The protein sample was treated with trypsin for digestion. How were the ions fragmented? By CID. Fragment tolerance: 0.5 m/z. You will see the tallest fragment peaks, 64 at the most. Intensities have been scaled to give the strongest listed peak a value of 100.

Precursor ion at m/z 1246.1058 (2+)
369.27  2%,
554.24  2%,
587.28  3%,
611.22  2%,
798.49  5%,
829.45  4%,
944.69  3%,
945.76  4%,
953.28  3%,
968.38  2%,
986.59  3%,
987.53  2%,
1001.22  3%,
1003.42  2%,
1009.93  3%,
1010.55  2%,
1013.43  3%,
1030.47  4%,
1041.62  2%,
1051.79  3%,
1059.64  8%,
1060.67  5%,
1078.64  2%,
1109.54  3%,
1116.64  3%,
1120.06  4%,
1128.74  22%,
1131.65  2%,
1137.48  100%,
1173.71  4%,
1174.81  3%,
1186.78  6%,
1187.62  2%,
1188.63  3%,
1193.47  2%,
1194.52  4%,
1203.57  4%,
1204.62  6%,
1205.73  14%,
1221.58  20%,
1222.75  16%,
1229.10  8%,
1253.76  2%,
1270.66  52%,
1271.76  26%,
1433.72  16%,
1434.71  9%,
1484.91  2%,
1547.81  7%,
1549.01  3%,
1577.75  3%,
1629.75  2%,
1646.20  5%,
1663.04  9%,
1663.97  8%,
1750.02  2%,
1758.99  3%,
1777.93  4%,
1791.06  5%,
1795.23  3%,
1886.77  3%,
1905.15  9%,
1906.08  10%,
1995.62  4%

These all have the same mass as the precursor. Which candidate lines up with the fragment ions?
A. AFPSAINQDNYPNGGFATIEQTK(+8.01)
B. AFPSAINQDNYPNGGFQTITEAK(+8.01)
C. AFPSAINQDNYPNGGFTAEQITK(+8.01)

C. b and y ions matched to peaks: 17 for A, 17 for B and 19 for C.

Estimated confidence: 99%
Matched peaks:
y3 369.27
y7 798.49
y8 945.76
y10 1059.64
y11 1173.71
y12 1270.66
y13 1433.72
y14 1547.81
y15 1663.04
y16 1791.06
y17 1905.15
y17(2+) 953.28
y21(2+) 1137.48
b8 829.45
b11 1221.58
y12-NH3 1253.76
b11-H2O 1203.57
b11-NH3 1204.62
b17-NH3 1777.93
a10 1030.47
y10 isotope 1060.67
y11 isotope 1174.81
b11 isotope 1222.75
y12 isotope 1271.76
y13 isotope 1434.71
y15 isotope 1663.97
y17 isotope 1906.08